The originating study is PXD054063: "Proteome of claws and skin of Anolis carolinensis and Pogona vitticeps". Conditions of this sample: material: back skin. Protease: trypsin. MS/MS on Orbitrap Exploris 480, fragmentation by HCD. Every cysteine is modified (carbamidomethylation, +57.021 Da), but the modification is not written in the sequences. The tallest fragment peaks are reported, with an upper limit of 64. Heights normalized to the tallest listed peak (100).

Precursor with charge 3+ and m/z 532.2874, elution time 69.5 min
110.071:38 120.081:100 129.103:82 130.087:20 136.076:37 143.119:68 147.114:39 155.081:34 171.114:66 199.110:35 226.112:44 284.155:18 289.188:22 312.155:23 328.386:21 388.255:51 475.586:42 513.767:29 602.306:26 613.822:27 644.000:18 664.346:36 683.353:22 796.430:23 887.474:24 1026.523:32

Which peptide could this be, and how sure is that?
GLPTSLTELHLDGNK
Est. probability: 0.99

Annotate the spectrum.
imm H (110.071), y1-H2O (129.103), y1-NH3 (130.087), a2 (143.119), y1 (147.114), b2 (171.114), int. PT (199.110), y13+++ (475.586), y9++ (513.767), y11++ (613.822), y12++ (664.346), y6 (683.353), y7 (796.430), y9 (1026.523)